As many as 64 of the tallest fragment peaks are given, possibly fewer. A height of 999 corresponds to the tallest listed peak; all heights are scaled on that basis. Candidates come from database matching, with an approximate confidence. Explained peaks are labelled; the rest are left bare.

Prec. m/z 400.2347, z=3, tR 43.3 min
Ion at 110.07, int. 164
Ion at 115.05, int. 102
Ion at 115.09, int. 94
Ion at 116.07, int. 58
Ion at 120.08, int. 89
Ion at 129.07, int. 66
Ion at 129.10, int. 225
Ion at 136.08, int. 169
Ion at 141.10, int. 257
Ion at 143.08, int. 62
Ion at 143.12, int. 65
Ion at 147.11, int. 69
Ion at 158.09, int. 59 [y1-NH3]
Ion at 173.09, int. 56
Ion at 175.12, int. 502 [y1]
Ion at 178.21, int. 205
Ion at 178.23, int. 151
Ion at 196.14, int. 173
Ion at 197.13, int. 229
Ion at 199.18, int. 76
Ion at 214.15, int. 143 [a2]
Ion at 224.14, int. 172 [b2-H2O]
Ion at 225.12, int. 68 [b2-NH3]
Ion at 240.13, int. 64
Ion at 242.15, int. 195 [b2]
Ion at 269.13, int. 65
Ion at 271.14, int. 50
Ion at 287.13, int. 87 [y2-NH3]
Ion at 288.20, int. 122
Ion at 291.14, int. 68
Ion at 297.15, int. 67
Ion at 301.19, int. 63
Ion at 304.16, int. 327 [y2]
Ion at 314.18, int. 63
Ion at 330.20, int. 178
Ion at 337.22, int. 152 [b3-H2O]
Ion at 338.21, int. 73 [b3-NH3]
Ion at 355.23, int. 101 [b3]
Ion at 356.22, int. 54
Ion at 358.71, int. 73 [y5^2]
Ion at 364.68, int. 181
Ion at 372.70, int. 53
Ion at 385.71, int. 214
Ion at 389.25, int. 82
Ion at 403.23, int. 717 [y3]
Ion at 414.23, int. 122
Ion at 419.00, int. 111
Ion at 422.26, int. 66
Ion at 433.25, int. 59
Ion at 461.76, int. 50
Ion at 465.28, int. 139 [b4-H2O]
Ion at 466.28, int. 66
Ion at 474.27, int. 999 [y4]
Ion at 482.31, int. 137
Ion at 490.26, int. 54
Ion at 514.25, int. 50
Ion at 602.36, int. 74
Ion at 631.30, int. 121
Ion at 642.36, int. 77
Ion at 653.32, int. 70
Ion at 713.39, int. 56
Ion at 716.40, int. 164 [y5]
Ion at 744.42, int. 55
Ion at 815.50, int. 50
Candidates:
#1 QLLQK[+114.0429]AVER (confidence 99%)
Mods: a diglycine remnant of ubiquitin on K5
Molecular formula: C51H91N17O16
Calculated mass: 1197.6830 Da
Error: -0.6 ppm
Intensity explained: 45%
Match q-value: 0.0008
Source protein: Dual specificity protein kinase TTK (TTK, P33981)
Measured neutral mass: 1197.682 Da
Order not shown by the fragments: Q1-L2

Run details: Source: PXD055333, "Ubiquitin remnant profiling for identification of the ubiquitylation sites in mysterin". The sample comes from Homo sapiens. Enzymatic digestion was performed using trypsin. Tandem mass spectra were obtained on Orbitrap Fusion Lumos by means of HCD fragmentation.